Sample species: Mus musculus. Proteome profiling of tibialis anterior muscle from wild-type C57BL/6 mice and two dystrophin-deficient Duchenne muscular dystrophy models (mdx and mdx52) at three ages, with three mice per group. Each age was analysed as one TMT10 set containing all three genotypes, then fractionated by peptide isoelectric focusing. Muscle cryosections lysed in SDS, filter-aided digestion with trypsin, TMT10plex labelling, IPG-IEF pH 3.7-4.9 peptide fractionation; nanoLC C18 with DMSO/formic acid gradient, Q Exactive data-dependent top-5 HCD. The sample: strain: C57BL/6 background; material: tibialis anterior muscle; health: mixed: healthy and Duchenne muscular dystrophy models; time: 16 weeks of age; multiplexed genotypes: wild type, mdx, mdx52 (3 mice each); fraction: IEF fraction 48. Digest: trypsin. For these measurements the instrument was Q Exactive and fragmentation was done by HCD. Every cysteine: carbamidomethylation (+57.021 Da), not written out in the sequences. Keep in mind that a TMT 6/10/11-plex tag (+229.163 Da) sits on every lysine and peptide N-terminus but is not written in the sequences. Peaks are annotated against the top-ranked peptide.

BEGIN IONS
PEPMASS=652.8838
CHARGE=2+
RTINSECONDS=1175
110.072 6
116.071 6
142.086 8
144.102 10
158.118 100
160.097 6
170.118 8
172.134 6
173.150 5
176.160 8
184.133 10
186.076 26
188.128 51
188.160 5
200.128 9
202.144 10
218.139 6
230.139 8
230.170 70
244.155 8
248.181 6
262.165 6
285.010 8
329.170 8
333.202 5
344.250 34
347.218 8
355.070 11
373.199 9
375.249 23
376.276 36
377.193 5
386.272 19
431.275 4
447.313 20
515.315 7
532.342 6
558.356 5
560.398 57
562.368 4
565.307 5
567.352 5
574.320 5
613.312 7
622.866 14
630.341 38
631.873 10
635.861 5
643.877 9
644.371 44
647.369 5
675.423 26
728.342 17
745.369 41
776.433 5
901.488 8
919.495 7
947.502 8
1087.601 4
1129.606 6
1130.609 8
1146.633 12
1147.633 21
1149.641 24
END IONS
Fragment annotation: tag ion 230.170 | y3 560.398 | precursor-NH3++ 644.371 | b4 745.369 | b3 630.341 | y1 376.276 | y4 675.423 | y2 447.313 | b1 386.272 | b4-NH3 728.342 | precursor-H2O++ 643.877 | y6-H2O 901.488 | b3-NH3 613.312 | y6 919.495 | b2 515.315
Likeliest peptide: REDDIAK
Assignment confidence: very high, 99%
Modified residues: only the fixed ones
Molecular formula: C50[13C]8H99N13[15N]2O18
Cleavages seen: 6 of 6
Protein match: Xanthine dehydrogenase/oxidase (Xdh, Q00519)
Position in protein: 429-435
Taxon: Mus musculus
Precursor neutral mass: 1303.753 Da